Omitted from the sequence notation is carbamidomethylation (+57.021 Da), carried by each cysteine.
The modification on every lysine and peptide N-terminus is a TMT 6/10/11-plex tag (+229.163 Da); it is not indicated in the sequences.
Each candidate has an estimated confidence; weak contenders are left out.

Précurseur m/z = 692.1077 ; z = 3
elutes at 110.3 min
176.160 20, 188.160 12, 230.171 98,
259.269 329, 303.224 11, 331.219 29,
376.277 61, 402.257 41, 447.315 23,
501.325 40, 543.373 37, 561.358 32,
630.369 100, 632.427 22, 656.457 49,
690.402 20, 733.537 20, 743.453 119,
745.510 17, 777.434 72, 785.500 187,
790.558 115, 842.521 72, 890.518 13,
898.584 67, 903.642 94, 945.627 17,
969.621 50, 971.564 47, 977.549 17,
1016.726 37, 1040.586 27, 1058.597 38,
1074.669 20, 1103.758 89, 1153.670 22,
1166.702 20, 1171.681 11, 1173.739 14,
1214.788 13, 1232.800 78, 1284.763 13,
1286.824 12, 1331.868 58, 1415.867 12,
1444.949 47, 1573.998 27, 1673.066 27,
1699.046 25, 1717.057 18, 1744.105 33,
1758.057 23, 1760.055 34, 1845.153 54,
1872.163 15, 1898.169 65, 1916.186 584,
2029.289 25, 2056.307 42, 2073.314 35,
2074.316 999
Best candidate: TAVELVESLLGKK, probability 99%
Elemental formula: C86[13C]12H171N18[15N]3O26
Precursor error: -0.2 ppm
Share of listed intensity explained: 56%
Backbone bonds with an ion: 12 of 12
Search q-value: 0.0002
Protein: Arginase (rocF, P39138)
Location: 282-294
Identified fragments: 2074.316 [p+], 743.453 [b5+], 790.558 [y3+], 630.369 [b4+], 230.171 [intact tag], 903.642 [y4+], 1103.758 [y6+], 1232.800 [y7+], 842.521 [b6+], 376.277 [y1+], 1331.868 [y8+], 1444.949 [y9+], 971.564 [b7+], 402.257 [b2+], 501.325 [b3+], 1058.597 [b8+], 543.373 [y6-H2O++], 1016.726 [y5+], 1744.105 [y12+], 331.219 [b1+], 1040.586 [b8-H2O+], 1673.066 [y11+], 1573.998 [y10+], 1699.046 [b12+], 1153.670 [b9-H2O+], 733.537 [y2+], 1284.763 [b10+], 1214.788 [y7-H2O+], 1171.681 [b9+], 303.224 [a1+]
Likely interfering peptide: LSLIELAQSISENAK (3+), giving 447.315 [y2+], 561.358 [y3+], 656.457 [b4+], 690.402 [y4+], 777.434 [y5+], 785.500 [b5+], 890.518 [y6+], 898.584 [b6+], 969.621 [b7+], 977.549 [y7+]

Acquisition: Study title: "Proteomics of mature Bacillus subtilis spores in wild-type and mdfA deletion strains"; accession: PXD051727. Species: Bacillus subtilis PY79. Sample details: strain: PY79; material: mature spores; extract: high pH reversed-phase peptide fraction; fraction: 7. Peptides were produced with trypsin as the protease. Data were collected on Orbitrap Fusion.